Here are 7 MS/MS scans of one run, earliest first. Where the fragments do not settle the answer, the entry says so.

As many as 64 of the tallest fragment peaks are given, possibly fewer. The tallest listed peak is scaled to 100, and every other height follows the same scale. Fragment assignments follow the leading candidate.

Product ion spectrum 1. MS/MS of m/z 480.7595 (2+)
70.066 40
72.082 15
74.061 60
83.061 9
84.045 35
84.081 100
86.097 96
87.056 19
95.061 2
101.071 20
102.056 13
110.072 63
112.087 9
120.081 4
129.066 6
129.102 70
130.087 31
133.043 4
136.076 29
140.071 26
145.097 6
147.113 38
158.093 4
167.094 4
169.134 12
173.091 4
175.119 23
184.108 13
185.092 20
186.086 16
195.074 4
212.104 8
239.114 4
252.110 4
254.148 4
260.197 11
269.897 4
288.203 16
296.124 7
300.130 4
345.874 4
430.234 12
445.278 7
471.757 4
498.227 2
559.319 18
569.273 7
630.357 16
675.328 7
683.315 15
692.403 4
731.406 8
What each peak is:
m/z 74.061: imm. T
m/z 84.045: imm. Q-NH3
m/z 84.081: imm. K-NH3
m/z 86.097: imm. L/I
m/z 87.056: imm. N
m/z 101.071: a1
m/z 129.102: y1-H2O
m/z 130.087: y1-NH3
m/z 147.113: y1
m/z 212.104: b2-H2O
m/z 260.197: y2
m/z 300.130: int NAN
m/z 445.278: y4
m/z 471.757: prec-H2O^2+
m/z 498.227: b5-H2O
m/z 559.319: y5
m/z 569.273: b6-H2O
m/z 630.357: y6
m/z 683.315: b7-H2O
m/z 731.406: y7
Best candidate: QTTANANIK (prob. 0.99)
PTMs: none; Calculated mass: 959.5036 Da; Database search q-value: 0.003; Peptide ends: one end was not made by the enzyme

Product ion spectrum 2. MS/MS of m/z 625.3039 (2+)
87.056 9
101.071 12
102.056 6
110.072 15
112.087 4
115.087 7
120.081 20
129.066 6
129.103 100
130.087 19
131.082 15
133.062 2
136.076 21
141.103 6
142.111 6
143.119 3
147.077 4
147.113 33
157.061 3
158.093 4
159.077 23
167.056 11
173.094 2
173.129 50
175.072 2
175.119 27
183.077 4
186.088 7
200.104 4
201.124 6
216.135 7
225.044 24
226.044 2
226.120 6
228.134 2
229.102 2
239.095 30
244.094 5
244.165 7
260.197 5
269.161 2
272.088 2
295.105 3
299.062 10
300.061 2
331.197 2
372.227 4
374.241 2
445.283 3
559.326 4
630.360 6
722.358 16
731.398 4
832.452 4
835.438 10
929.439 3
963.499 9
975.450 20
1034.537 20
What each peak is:
m/z 87.056: imm. N
m/z 101.071: imm. Q
m/z 129.103: y1-H2O
m/z 130.087: y1-NH3
m/z 147.077: a2
m/z 147.113: y1
m/z 157.061: b2-H2O
m/z 175.072: b2
m/z 260.197: y2
m/z 272.088: b3-H2O
m/z 374.241: y3
m/z 445.283: y4
m/z 559.326: y5
m/z 630.360: y6
m/z 731.398: y7
m/z 832.452: y8
Best candidate: SSDQTTANANIK (prob. 0.90)
PTMs: none; Calculated mass: 1248.5946 Da; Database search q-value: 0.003; Peptide ends: one end was not made by the enzyme

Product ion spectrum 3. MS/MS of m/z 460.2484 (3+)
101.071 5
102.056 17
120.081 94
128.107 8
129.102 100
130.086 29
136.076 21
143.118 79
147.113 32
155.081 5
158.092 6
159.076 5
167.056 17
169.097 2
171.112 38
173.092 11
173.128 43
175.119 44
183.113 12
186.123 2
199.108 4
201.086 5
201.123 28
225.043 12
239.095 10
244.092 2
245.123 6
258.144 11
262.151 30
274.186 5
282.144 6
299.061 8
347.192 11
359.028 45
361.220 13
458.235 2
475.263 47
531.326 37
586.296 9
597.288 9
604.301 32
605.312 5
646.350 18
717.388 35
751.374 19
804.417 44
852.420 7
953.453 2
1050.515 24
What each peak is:
m/z 102.056: imm. E
m/z 120.081: imm. F
m/z 158.092: y1-NH3
m/z 173.128: a2
m/z 175.119: y1
m/z 183.113: b2-H2O
m/z 201.123: b2
m/z 245.123: y2-NH3
m/z 262.151: y2
m/z 361.220: y3
m/z 458.235: y4-NH3
m/z 475.263: y4
m/z 586.296: y5-H2O
m/z 604.301: y5
m/z 751.374: y6
m/z 852.420: y7
m/z 1050.515: y9
Best candidate: VTKPTTFENVSR (prob. 0.99)
PTMs: none; Calculated mass: 1377.7252 Da; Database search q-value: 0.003; Peptide ends: one end was not made by the enzyme

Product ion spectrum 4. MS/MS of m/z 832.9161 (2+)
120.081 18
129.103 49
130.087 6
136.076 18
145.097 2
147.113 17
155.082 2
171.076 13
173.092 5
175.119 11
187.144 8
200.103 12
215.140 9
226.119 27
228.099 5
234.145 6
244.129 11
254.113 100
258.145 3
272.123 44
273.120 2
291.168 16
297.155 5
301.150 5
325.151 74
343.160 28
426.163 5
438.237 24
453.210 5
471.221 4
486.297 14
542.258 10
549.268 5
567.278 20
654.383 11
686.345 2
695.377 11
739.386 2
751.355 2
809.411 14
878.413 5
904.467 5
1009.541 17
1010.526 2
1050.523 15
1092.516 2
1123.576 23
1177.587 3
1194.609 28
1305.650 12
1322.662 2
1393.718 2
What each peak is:
m/z 120.081: imm. F
m/z 129.103: y1-H2O
m/z 130.087: y1-NH3
m/z 145.097: int AT-CO
m/z 147.113: y1
m/z 155.082: int AT-H2O
m/z 171.076: b2
m/z 173.092: int AT
m/z 200.103: int AQ
m/z 234.145: y2
m/z 244.129: a3
m/z 254.113: b3-H2O
m/z 258.145: int KE
m/z 272.123: b3
m/z 273.120: int ANS
m/z 291.168: y3
m/z 301.150: int TAQ
m/z 325.151: b4-H2O
m/z 343.160: b4
m/z 438.237: y4
m/z 453.210: b5-H2O
m/z 471.221: b5
m/z 542.258: b6
m/z 549.268: y5-H2O
m/z 567.278: y5
m/z 695.377: y6
m/z 751.355: b15-NH3^2+
m/z 809.411: y7
m/z 1009.541: y9
m/z 1123.576: y10
m/z 1177.587: y11-NH3
m/z 1194.609: y11
m/z 1305.650: y12-NH3
m/z 1322.662: y12
m/z 1393.718: y13
Best candidate: (fo)-AATAQANSLNKEFGSK (prob. 0.90)
PTMs: formylation on the N-terminus; Calculated mass: 1663.8166 Da; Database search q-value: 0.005

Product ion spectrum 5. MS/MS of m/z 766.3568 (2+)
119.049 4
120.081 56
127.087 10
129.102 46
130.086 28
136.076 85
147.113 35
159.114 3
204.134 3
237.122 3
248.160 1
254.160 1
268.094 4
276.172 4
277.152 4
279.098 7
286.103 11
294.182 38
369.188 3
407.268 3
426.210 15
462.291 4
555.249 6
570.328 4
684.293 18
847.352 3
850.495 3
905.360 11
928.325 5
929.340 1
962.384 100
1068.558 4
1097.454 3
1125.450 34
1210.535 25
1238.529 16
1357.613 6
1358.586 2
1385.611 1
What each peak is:
m/z 120.081: imm. F
m/z 129.102: y1-H2O
m/z 130.086: y1-NH3
m/z 136.076: imm. Y
m/z 147.113: y1
m/z 254.160: b2
m/z 276.172: y2-H2O
m/z 277.152: y2-NH3
m/z 279.098: int YD
m/z 294.182: y2
m/z 407.268: y3
m/z 426.210: b3
m/z 555.249: b4
m/z 570.328: y4
m/z 684.293: b5
m/z 847.352: b6
m/z 962.384: b7
m/z 1097.454: a8
m/z 1125.450: b8
m/z 1210.535: a9
m/z 1238.529: b9
m/z 1357.613: a10
m/z 1358.586: y10-NH3
m/z 1385.611: b10
Best candidate: RPD(cam)EEYDYLFK (prob. 0.50); or RPDE(cam)EYDYLFK (prob. 0.20); or other (prob. 0.30)

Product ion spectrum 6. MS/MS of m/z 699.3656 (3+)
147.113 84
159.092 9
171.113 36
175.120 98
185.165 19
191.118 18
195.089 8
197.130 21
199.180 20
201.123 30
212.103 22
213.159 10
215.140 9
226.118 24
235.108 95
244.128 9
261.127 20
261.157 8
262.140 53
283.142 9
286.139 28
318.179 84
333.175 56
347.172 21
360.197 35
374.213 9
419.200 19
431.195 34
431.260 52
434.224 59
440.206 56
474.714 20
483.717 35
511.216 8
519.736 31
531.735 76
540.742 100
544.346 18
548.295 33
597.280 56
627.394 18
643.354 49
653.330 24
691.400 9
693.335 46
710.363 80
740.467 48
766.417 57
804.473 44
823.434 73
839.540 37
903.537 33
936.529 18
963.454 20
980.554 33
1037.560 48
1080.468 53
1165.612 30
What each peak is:
m/z 147.113: y1
m/z 244.128: y2-NH3
m/z 261.157: y2
m/z 318.179: y3
m/z 347.172: b5^2+
m/z 360.197: int VIM(ox)
m/z 374.213: int IM(ox)L
m/z 431.195: b7-H2O^2+
m/z 431.260: y4
m/z 440.206: b7^2+
m/z 474.714: b8-H2O^2+
m/z 483.717: b8^2+
m/z 531.735: b9-H2O^2+
m/z 540.742: b9^2+
m/z 544.346: y5
m/z 597.280: b10^2+
m/z 693.335: b5
m/z 740.467: y7-CH4SO
m/z 804.473: y7
m/z 839.540: y8-CH4SO
m/z 903.537: y8
m/z 1080.468: b9
Best candidate: (ac)-ELRDHADSNIVIM(ox)LIGNK (prob. 0.70); or other (prob. 0.30)

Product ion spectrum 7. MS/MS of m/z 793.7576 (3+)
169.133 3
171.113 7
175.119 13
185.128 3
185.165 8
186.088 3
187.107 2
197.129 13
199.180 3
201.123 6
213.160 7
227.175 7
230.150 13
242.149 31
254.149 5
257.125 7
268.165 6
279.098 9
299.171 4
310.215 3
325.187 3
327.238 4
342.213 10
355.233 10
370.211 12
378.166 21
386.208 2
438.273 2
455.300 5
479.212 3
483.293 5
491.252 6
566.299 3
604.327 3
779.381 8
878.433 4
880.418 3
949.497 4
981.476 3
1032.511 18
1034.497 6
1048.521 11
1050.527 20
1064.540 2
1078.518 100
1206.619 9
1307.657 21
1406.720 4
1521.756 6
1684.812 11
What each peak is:
m/z 171.113: int LG
m/z 175.119: y1
m/z 185.128: int AL
m/z 185.165: int LV-CO
m/z 199.180: int LL-CO
m/z 201.123: int VT
m/z 213.160: int LV
m/z 227.175: int LL
m/z 230.150: int TK
m/z 242.149: b3
m/z 279.098: int YD
m/z 299.171: b4
m/z 342.213: a5
m/z 355.233: int LGAL
m/z 370.211: b5
m/z 378.166: int VYD
m/z 455.300: a6
m/z 479.212: int YDVT
m/z 483.293: b6
m/z 491.252: int LVYD
m/z 779.381: y6
m/z 880.418: y7
m/z 981.476: y8
m/z 1078.518: y9
m/z 1206.619: y10
m/z 1307.657: y11
m/z 1406.720: y12
m/z 1521.756: y13
m/z 1684.812: y14
Best candidate: GALGALLVYDVTKPTTFENVS(fo)R (prob. 0.80); or other (prob. 0.20)

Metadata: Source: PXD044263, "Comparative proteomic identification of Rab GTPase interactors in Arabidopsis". Derived from Arabidopsis thaliana. Recorded for this sample: strain: Col-0; material: roots; treatment: naphthyl acetic acid; dose: 5 µM; time: 3 days after treatment (17 days growth); medium: 0.3x Murashige and Skoog, 1% sucrose, liquid; extract: anti-GFP co-immunoprecipitation of crosslinked microsomes. The protease here was trypsin. The spectra were recorded on Q Exactive.